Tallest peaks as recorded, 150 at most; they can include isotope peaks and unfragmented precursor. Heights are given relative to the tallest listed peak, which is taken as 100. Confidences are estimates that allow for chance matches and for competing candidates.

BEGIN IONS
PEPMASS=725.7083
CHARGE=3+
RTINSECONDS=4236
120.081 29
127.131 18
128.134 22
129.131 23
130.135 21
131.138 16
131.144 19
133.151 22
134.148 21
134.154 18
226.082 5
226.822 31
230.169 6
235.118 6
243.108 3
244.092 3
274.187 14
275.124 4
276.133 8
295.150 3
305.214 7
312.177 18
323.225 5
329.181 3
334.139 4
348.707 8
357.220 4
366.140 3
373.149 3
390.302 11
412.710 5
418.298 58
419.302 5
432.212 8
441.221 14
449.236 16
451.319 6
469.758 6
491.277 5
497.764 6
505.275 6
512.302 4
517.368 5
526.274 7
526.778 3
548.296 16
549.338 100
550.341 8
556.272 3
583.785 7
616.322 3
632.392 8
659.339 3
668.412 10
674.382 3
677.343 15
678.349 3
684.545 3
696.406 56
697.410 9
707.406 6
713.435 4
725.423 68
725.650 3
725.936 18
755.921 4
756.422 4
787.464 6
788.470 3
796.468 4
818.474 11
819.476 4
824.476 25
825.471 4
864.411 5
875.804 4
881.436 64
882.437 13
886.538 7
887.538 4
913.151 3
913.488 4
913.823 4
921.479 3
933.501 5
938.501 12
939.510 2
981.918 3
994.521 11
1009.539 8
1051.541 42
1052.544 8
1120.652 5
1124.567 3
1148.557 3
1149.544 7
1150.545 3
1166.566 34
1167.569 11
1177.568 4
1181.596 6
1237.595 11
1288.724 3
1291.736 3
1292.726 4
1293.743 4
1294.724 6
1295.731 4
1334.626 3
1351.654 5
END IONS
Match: [TMTpro]-IMFQNAN[Deamidated]GLGFEVHHR, probability 99%
PTMs: a TMTpro tag on the N-terminus and deamidation on N7; Chemical formula: C91[13C]7H148N26[15N]2O26S; Calculated mass: 2174.1016 Da; Precursor mass error: +0.7 ppm; Share of listed intensity explained: 69%; Source protein: Mpl protein (mpl, Q6MLQ5); Protein's organism: Bdellovibrio bacteriovorus; Stretches of unproven order: E12-V13, H15-R16
Peaks accounted for: 312.18 [y2], 449.24 [y3], 677.34 [y5], 412.71 [y6^2], 881.44 [y7], 441.22 [y7^2], 994.52 [y8], 497.76 [y8^2], 1051.54 [y9], 526.27 [y9^2], 1166.57 [y10], 583.79 [y10^2], 1237.60 [y11], 1351.65 [y12], 418.30 [b1], 549.34 [b2], 696.41 [b3], 938.50 [b5], 1009.54 [b6], 1124.57 [b7], 1181.60 [b8], 295.15 [y2-17], 432.21 [y3-17], 659.34 [y5-18], 864.41 [y7-17], 1148.56 [y10-18], 1149.54 [y10-17], 1334.63 [y12-17], 921.48 [b5-17], 390.30 [a1], 668.41 [a3], 243.11 [internal QN], 244.09 [internal AN[Deamidated]G], 275.12 [internal HH], 276.13 [internal FQ], 334.14 [internal GFE], 120.08 [imm. F], 305.21 [cleaved tag], 127.13 [tag reporter], 128.13 [tag reporter], 129.13 [tag reporter], 130.14 [tag reporter], 131.14 [tag reporter], 131.14 [tag reporter], 133.15 [tag reporter], 134.15 [tag reporter], 134.15 [tag reporter], 419.30 [b1 iso1], 526.78 [y9^2 iso1], 550.34 [b2 iso1], 678.35 [y5 iso1], 697.41 [b3 iso1], 882.44 [y7 iso1], 939.51 [b5 iso1], 1052.54 [y9 iso1], 1150.55 [y10-17 iso1], 1167.57 [y10 iso1]

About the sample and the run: Protease for the digest: trypsin. Which instrument? Orbitrap Fusion Lumos.